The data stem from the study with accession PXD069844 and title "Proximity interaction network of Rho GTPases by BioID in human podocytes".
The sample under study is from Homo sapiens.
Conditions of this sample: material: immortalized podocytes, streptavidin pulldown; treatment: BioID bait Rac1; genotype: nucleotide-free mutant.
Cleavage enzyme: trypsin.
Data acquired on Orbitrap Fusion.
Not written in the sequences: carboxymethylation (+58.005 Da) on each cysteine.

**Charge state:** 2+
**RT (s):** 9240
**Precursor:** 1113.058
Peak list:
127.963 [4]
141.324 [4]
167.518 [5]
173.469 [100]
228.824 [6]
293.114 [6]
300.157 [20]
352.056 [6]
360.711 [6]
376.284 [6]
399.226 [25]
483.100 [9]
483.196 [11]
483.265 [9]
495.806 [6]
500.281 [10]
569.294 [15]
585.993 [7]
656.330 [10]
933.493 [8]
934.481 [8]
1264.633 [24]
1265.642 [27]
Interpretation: [+27.9949]-SALVTSSSSLPSFPSTLSWSR
Match probability: 35%
Matched peaks:
300.157  b3
399.226  b4
500.281  b5
569.294  b6-H2O
656.330  b7-H2O
933.493  y8
1264.633  y11
1265.642  y11 13C